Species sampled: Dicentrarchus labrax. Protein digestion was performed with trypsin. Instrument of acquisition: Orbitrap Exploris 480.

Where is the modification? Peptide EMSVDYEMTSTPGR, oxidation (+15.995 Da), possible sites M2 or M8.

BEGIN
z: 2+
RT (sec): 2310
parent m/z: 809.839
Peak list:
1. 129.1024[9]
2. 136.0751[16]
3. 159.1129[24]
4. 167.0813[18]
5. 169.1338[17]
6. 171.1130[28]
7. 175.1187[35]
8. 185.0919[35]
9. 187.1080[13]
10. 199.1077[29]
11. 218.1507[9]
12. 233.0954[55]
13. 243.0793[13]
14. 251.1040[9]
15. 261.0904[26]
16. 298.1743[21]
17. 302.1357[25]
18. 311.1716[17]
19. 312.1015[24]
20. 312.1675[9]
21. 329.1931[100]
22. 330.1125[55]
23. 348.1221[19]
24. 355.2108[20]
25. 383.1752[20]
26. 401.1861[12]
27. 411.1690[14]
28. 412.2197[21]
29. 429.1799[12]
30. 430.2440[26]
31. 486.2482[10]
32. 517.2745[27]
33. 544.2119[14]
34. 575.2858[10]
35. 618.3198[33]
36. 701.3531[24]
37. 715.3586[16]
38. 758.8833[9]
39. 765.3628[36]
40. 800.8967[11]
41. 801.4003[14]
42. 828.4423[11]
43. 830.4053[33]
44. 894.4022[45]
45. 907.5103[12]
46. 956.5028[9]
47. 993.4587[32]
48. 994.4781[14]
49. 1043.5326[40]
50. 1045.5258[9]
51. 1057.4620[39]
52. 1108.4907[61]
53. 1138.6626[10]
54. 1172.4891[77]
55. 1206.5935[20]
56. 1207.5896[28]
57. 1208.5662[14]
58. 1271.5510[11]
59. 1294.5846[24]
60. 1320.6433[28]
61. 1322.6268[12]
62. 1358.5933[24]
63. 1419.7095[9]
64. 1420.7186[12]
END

The modification resides on M8; written in full, EMSVDYEM[+15.9949]TSTPGR. There is a fit between y8 at 894.4022, y9 at 1057.4620 and y10 at 1172.4891 and M8, and none between y8 at 894.4022, y9 at 1057.4620 and y10 at 1172.4891 and M2.

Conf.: firm, 99%
Explained peaks: 175.1187: y1, 329.1931: y3, 430.2440: y4, 517.2745: y5, 618.3198: y6, 765.3628: y7, 894.4022: y8, 1057.4620: y9, 1172.4891: y10, 1271.5510: y11, 1358.5933: y12, 261.0904: b2, 348.1221: b3, 312.1675: y3-NH3, 701.3531: y7-CH4SO, 830.4053: y8-CH4SO, 993.4587: y9-CH4SO, 1108.4907: y10-CH4SO, 1294.5846: y12-CH4SO, 243.0793: b2-H2O, 330.1125: b3-H2O, 429.1799: b4-H2O, 544.2119: b5-H2O, 233.0954: a2, 159.1129: int. SV-CO, 171.1130: int. TP-CO, 187.1080: int. SV, 199.1077: int. TP, 302.1357: int. SVD, 136.0751: immonium Y